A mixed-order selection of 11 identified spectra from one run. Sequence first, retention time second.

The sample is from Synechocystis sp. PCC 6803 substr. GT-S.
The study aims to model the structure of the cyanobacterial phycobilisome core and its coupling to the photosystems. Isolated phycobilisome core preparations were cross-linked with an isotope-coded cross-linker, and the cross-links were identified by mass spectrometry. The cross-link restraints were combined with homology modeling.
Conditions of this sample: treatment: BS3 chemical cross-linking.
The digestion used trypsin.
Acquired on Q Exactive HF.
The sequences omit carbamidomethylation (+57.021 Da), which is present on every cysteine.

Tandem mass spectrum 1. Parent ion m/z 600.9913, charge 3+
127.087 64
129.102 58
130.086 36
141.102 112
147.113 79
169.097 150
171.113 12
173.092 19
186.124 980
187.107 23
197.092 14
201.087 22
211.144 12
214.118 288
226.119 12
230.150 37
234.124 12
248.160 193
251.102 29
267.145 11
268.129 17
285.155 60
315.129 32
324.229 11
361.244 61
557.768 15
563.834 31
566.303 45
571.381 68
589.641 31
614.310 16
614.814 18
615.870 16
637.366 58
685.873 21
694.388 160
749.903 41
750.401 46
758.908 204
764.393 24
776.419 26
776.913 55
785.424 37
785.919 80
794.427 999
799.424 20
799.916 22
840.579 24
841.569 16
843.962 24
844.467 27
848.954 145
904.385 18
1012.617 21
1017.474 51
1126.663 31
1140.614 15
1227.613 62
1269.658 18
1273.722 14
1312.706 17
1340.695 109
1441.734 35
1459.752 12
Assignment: NVAENFNGDRLPLLTK
Confidence: confident
Marked peaks: 129.10 -> y(1)-H2O | 130.09 -> y(1)-NH3 | 147.11 -> y(1) | 171.11 -> int. VA | 173.09 -> int. AE-CO | 186.12 -> a(2) | 197.09 -> b(2)-NH3 | 201.09 -> int. AE | 211.14 -> int. LP | 214.12 -> b(2) | 230.15 -> y(2)-H2O | 248.16 -> y(2) | 267.15 -> b(3)-H2O | 268.13 -> b(3)-NH3 | 285.16 -> b(3) | 315.13 -> int. AEN | 324.23 -> int. LPL | 361.24 -> y(3) | 563.83 -> y(10)²⁺ | 571.38 -> y(5) | 637.37 -> y(11)²⁺ | 685.87 -> y(12)-NH3²⁺ | 694.39 -> y(12)²⁺ | 749.90 -> y(13)-H2O²⁺ | 750.40 -> y(13)-NH3²⁺ | 758.91 -> y(13)²⁺ | 785.42 -> y(14)-H2O²⁺ | 785.92 -> y(14)-NH3²⁺ | 794.43 -> y(14)²⁺ | 843.96 -> y(15)²⁺ | 844.47 -> y(15)²⁺ M+1 | 1012.62 -> y(9) | 1126.66 -> y(10) | 1273.72 -> y(11)
RT (min): 55.0

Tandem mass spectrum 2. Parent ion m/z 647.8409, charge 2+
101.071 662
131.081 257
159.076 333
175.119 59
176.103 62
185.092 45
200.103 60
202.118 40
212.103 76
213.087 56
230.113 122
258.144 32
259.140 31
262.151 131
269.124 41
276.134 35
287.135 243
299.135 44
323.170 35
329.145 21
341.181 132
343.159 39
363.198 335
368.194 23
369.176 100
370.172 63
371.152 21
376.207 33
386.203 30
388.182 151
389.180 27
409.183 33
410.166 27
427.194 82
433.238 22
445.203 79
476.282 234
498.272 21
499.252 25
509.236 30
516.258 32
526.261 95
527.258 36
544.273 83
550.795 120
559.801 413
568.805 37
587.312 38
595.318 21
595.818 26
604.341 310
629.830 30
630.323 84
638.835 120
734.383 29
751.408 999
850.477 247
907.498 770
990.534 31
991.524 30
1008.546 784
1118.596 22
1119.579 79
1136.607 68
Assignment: SAQTGVFQITSR
Confidence: confident
Marked peaks: 101.07 -> immonium Q | 131.08 -> a(2) | 159.08 -> b(2) | 175.12 -> y(1) | 200.10 -> int. AQ | 202.12 -> int. QT-CO | 212.10 -> int. QT-H2O | 230.11 -> int. QT | 258.14 -> int. TGV | 259.14 -> a(3) | 262.15 -> y(2) | 269.12 -> b(3)-H2O | 276.13 -> int. FQ | 287.14 -> b(3) | 363.20 -> y(3) | 370.17 -> b(4)-H2O | 371.15 -> b(4)-NH3 | 376.21 -> y(6)²⁺ | 386.20 -> int. QTGV | 388.18 -> b(4) | 427.19 -> b(5)-H2O | 445.20 -> b(5) | 476.28 -> y(4) | 526.26 -> b(6)-H2O | 544.27 -> b(6) | 559.80 -> y(10)-H2O²⁺ | 568.81 -> y(10)²⁺ | 587.31 -> y(5)-NH3 | 595.32 -> y(11)-H2O²⁺ | 595.82 -> y(11)-H2O²⁺ M+1 | 604.34 -> y(5) | 638.84 -> precursor-H2O²⁺ | 734.38 -> y(6)-NH3 | 751.41 -> y(6) | 850.48 -> y(7) | 907.50 -> y(8) | 990.53 -> y(9)-H2O | 991.52 -> y(9)-NH3 | 1008.55 -> y(9) | 1118.60 -> y(10)-H2O | 1119.58 -> y(10)-NH3 | 1136.61 -> y(10)
RT (min): 43.5

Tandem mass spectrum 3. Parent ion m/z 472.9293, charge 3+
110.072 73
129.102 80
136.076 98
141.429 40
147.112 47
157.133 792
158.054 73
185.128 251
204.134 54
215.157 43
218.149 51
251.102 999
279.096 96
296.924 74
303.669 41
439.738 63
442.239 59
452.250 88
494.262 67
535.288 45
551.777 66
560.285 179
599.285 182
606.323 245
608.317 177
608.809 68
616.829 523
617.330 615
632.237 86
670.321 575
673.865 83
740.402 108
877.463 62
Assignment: ALLNQHLANHTGK
Confidence: confident
Marked peaks: 110.07 -> immonium H | 129.10 -> y(1)-H2O | 147.11 -> y(1) | 157.13 -> a(2) | 185.13 -> b(2) | 204.13 -> y(2) | 442.24 -> y(4) | 494.26 -> y(9)-H2O²⁺ | 551.78 -> y(10)-NH3²⁺ | 560.29 -> y(10)²⁺ | 608.32 -> y(11)-NH3²⁺ | 616.83 -> y(11)²⁺ | 617.33 -> y(11)²⁺ M+1 | 740.40 -> y(7) | 877.46 -> y(8)
RT (min): 25.0

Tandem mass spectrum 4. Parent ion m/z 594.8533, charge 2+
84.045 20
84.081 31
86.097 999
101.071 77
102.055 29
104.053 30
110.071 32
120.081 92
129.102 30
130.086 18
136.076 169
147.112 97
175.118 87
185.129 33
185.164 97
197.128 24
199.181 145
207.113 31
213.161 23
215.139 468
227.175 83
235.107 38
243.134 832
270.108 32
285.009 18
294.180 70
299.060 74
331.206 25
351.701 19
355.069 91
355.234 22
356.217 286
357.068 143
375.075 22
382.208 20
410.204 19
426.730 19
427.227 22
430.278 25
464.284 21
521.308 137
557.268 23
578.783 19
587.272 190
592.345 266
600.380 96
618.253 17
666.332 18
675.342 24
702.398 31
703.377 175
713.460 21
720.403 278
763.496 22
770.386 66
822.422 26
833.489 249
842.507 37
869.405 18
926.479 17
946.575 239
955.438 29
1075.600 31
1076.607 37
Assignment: LELLQAGGLFK
Confidence: confident
Marked peaks: 84.05 -> immonium E-H2O | 84.08 -> immonium K-NH3 | 86.10 -> immonium L/I | 101.07 -> immonium Q | 102.06 -> immonium E | 120.08 -> immonium F | 129.10 -> y(1)-H2O | 130.09 -> y(1)-NH3 | 147.11 -> y(1) | 199.18 -> int. LL-CO | 215.14 -> a(2) | 227.18 -> int. LL | 243.13 -> b(2) | 294.18 -> y(2) | 355.23 -> int. LLQ | 356.22 -> b(3) | 464.28 -> y(4) | 521.31 -> y(5) | 592.35 -> y(6) | 703.38 -> y(7)-NH3 | 720.40 -> y(7) | 833.49 -> y(8) | 946.58 -> y(9)
RT (min): 67.3

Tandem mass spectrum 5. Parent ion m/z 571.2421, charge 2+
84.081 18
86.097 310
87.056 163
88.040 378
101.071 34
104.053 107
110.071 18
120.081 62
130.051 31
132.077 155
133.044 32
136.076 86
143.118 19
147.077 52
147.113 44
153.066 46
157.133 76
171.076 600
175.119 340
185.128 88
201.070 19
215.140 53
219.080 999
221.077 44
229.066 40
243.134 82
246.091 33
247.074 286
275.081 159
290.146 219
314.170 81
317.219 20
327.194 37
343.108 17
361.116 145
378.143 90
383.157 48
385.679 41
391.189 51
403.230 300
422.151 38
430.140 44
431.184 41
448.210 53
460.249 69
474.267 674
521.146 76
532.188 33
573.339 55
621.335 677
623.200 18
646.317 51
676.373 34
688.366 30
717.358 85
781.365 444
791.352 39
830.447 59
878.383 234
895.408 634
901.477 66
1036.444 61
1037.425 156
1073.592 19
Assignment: DMNCFALDR
Confidence: confident
Marked peaks: 86.10 -> immonium L/I | 87.06 -> immonium N | 88.04 -> a(1) | 104.05 -> immonium M | 120.08 -> immonium F | 133.04 -> immonium C(cam) | 157.13 -> int. AL-CO | 175.12 -> y(1) | 185.13 -> int. AL | 219.08 -> a(2) | 229.07 -> b(2)-H2O | 246.09 -> int. MN | 247.07 -> b(2) | 275.08 -> int. NC | 290.15 -> y(2) | 343.11 -> b(3)-H2O | 361.12 -> b(3) | 391.19 -> y(6)²⁺ | 403.23 -> y(3) | 422.15 -> int. NCF | 448.21 -> y(7)²⁺ | 474.27 -> y(4) | 521.15 -> b(4) | 621.34 -> y(5) | 781.37 -> y(6) | 878.38 -> y(7)-NH3 | 895.41 -> y(7)
RT (min): 46.2

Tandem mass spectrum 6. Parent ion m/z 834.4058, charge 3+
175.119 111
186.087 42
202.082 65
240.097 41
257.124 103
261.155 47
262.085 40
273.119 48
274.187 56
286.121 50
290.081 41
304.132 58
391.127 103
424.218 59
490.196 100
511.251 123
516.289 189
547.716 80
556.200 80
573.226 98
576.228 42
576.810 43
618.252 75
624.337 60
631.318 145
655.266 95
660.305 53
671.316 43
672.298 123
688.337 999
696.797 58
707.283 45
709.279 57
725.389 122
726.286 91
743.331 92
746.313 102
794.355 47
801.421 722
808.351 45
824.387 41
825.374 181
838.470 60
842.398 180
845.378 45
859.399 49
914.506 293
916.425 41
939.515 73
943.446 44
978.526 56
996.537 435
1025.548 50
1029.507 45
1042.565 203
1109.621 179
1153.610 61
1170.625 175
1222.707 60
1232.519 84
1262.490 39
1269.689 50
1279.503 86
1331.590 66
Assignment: NSAGNEVAVTCEVQQLLGDNQVR
Confidence: confident
Marked peaks: 175.12 -> y(1) | 202.08 -> b(2) | 257.12 -> int. QQ | 262.09 -> int. TC | 273.12 -> b(3) | 274.19 -> y(2) | 290.08 -> int. CE | 391.13 -> int. TCE | 490.20 -> int. VTCE | 516.29 -> y(4) | 556.20 -> b(6)-NH3 | 573.23 -> b(6) | 576.81 -> y(10)-H2O²⁺ | 631.32 -> y(5) | 655.27 -> b(7)-NH3 | 671.32 -> y(6)-NH3 | 672.30 -> b(7) | 688.34 -> y(6) | 743.33 -> b(8) | 801.42 -> y(7) | 824.39 -> b(9)-H2O | 825.37 -> b(9)-NH3 | 842.40 -> b(9) | 914.51 -> y(8) | 943.45 -> b(10) | 1042.57 -> y(9) | 1170.63 -> y(10) | 1232.52 -> b(12) | 1269.69 -> y(11) | 1331.59 -> b(13)
RT (min): 70.6

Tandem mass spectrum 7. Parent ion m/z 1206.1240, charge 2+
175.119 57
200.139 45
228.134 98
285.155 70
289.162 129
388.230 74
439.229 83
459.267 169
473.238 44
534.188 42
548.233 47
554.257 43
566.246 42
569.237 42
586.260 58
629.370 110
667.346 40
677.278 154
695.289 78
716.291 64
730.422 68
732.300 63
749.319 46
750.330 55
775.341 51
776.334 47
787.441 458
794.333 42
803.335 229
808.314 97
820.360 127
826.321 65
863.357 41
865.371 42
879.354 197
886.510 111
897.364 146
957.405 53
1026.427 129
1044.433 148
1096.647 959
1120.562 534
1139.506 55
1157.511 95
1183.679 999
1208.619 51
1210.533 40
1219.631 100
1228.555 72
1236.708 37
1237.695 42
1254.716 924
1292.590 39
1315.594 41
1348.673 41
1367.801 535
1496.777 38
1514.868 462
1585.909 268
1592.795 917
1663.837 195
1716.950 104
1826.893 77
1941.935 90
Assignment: SLYSDEMAFLASPLVGTGIAVNR
Confidence: probable
Marked peaks: 175.12 -> y(1) | 289.16 -> y(2) | 388.23 -> y(3) | 459.27 -> y(4) | 548.23 -> b(5)-H2O | 566.25 -> b(5) | 629.37 -> y(6) | 677.28 -> b(6)-H2O | 695.29 -> b(6) | 730.42 -> y(7) | 787.44 -> y(8) | 808.31 -> b(7)-H2O | 826.32 -> b(7) | 879.35 -> b(8)-H2O | 886.51 -> y(9) | 897.36 -> b(8) | 1026.43 -> b(9)-H2O | 1044.43 -> b(9) | 1096.65 -> y(11) | 1139.51 -> b(10)-H2O | 1157.51 -> b(10) | 1183.68 -> y(12) | 1228.56 -> b(11) | 1236.71 -> y(13)-H2O | 1237.70 -> y(13)-NH3 | 1254.72 -> y(13) | 1315.59 -> b(12) | 1367.80 -> y(14) | 1514.87 -> y(15) | 1585.91 -> y(16) | 1716.95 -> y(17)
Likely interfering peptide: NLGWDYAPFEVPQEVLDYTR, charge 2, m/z 1206.57; its peaks: 228.13 -> b(2) | 285.16 -> b(3) | 439.23 -> y(3) | 554.26 -> y(4) | 586.26 -> b(5) | 667.35 -> y(5) | 820.36 -> b(7) | 1120.56 -> y(9) | 1219.63 -> y(10) | 1292.59 -> b(11) | 1348.67 -> y(11) | 1592.80 -> y(13) | 1663.84 -> y(14) | 1826.89 -> y(15)
RT (min): 84.9

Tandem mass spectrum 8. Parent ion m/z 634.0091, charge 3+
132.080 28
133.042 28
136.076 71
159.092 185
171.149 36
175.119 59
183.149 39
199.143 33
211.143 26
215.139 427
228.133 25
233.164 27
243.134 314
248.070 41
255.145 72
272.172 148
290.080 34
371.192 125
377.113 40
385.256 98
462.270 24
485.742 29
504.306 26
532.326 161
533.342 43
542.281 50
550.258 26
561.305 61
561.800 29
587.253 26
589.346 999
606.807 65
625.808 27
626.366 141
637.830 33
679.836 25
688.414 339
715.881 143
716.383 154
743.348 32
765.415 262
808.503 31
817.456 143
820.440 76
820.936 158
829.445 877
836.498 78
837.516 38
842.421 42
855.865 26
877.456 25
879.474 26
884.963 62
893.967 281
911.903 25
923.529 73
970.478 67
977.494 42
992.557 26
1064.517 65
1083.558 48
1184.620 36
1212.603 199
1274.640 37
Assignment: LEQVRPISCEVGFLPR
Confidence: confident
Marked peaks: 133.04 -> immonium C(cam) | 175.12 -> y(1) | 183.15 -> int. PI-CO | 211.14 -> int. PI | 215.14 -> a(2) | 228.13 -> int. QV | 243.13 -> b(2) | 248.07 -> int. SC | 255.15 -> y(2)-NH3 | 272.17 -> y(2) | 290.08 -> int. CE | 371.19 -> b(3) | 377.11 -> int. SCE | 385.26 -> y(3) | 462.27 -> b(8)²⁺ | 532.33 -> y(4) | 542.28 -> b(9)²⁺ | 587.25 -> int. PISCE | 589.35 -> y(5) | 606.81 -> b(10)²⁺ | 626.37 -> b(5) | 637.83 -> y(11)²⁺ | 688.41 -> y(6) | 715.88 -> y(12)²⁺ | 716.38 -> y(12)²⁺ M+1 | 765.42 -> y(13)²⁺ | 808.50 -> a(7) | 817.46 -> y(7) | 820.44 -> y(14)-H2O²⁺ | 820.94 -> y(14)-NH3²⁺ | 829.45 -> y(14)²⁺ | 836.50 -> b(7) | 884.96 -> y(15)-H2O²⁺ | 893.97 -> y(15)²⁺ | 923.53 -> b(8) | 977.49 -> y(8) | 1064.52 -> y(9) | 1083.56 -> b(9) | 1212.60 -> b(10)
RT (min): 55.6

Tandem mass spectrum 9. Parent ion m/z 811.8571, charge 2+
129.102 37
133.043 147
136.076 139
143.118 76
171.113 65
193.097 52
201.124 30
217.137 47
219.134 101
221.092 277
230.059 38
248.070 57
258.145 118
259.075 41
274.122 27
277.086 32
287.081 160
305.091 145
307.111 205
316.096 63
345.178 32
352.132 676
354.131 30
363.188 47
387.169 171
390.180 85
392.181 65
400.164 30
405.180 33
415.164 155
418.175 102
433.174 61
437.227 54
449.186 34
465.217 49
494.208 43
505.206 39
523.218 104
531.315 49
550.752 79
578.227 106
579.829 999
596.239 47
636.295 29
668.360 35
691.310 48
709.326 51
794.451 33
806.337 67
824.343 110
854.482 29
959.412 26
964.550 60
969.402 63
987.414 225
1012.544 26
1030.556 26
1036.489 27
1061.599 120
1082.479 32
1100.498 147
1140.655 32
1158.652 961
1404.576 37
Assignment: EM[Oxidation]GVYLDYICSGLS
Confidence: confident
Marked peaks: 133.04 -> immonium C(cam) | 136.08 -> immonium Y | 201.12 -> y(2)-H2O | 219.13 -> y(2) | 258.15 -> y(3)-H2O | 259.08 -> b(2)-H2O | 277.09 -> b(2) | 287.08 -> int. CSG-H2O | 305.09 -> int. CSG | 316.10 -> b(3)-H2O | 345.18 -> y(4)-H2O | 363.19 -> y(4) | 392.18 -> int. YLD | 405.18 -> a(4) | 415.16 -> b(4)-H2O | 418.18 -> int. ICSG | 433.17 -> b(4) | 505.21 -> y(5)-H2O | 523.22 -> y(5) | 578.23 -> b(5)-H2O | 596.24 -> b(5) | 636.30 -> y(6) | 691.31 -> b(6)-H2O | 709.33 -> b(6) | 806.34 -> b(7)-H2O | 824.34 -> b(7) | 959.41 -> a(8) | 969.40 -> b(8)-H2O | 987.41 -> b(8) | 1082.48 -> b(9)-H2O | 1100.50 -> b(9) | 1404.58 -> b(12)
Likely interfering peptide: GYMIPPGLGFVSVSAK, charge 2, m/z 811.93; its peaks: 221.09 -> b(2) | 352.13 -> b(3) | 465.22 -> b(4) | 964.55 -> y(10) | 1061.60 -> y(11) | 1158.65 -> y(12)
RT (min): 69.6

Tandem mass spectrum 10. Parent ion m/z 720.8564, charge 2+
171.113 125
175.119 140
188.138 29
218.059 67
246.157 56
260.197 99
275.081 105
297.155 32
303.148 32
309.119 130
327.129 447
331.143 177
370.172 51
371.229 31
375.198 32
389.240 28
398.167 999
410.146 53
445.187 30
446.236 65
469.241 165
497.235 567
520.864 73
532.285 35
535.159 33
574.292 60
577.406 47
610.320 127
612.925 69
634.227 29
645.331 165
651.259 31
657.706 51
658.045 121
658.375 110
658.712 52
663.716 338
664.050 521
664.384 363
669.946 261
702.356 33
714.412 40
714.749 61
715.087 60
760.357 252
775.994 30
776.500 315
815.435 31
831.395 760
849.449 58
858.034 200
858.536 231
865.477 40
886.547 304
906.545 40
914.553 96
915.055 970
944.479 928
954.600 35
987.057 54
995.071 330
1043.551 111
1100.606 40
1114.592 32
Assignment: [Gln->pyro-Glu]-QSQAVIADAQAEAR
Confidence: confident
Marked peaks: 171.11 -> int. AV | 175.12 -> y(1) | 246.16 -> y(2) | 309.12 -> b(3)-H2O | 327.13 -> b(3) | 370.17 -> a(4) | 375.20 -> y(3) | 398.17 -> b(4) | 446.24 -> y(4) | 469.24 -> a(5) | 497.24 -> b(5) | 574.29 -> y(5) | 610.32 -> b(6) | 645.33 -> y(6) | 760.36 -> y(7) | 831.40 -> y(8) | 944.48 -> y(9) | 1043.55 -> y(10) | 1114.59 -> y(11)
RT (min): 46.7

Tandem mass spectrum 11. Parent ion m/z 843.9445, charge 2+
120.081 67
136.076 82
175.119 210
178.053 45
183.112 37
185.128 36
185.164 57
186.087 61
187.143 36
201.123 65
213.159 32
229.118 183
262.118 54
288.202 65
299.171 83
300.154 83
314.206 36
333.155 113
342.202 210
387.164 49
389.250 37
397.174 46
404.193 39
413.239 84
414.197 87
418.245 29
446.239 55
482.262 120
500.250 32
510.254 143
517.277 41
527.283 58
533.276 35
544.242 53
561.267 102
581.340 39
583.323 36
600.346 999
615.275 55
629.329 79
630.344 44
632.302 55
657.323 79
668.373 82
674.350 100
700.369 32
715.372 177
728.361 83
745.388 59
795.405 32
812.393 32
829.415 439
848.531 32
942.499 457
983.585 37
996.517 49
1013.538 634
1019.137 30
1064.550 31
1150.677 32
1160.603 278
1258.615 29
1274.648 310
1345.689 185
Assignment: IDIANFALNDPNTIR
Confidence: confident
Marked peaks: 120.08 -> immonium F | 175.12 -> y(1) | 185.13 -> int. IA | 186.09 -> int. AN | 201.12 -> a(2) | 229.12 -> b(2) | 262.12 -> int. NF | 288.20 -> y(2) | 299.17 -> int. IAN | 300.15 -> int. DIA | 314.21 -> a(3) | 333.16 -> int. ANF | 342.20 -> b(3) | 389.25 -> y(3) | 404.19 -> int. ANFA | 413.24 -> b(4) | 414.20 -> int. DIAN | 446.24 -> int. IANF | 510.25 -> b(5)-NH3 | 527.28 -> b(5) | 583.32 -> y(5)-NH3 | 600.35 -> y(5) | 657.32 -> b(6)-NH3 | 674.35 -> b(6) | 715.37 -> y(6) | 728.36 -> b(7)-NH3 | 745.39 -> b(7) | 812.39 -> y(7)-NH3 | 829.42 -> y(7) | 942.50 -> y(8) | 996.52 -> y(9)-NH3 | 1013.54 -> y(9) | 1160.60 -> y(10) | 1274.65 -> y(11) | 1345.69 -> y(12)
RT (min): 64.3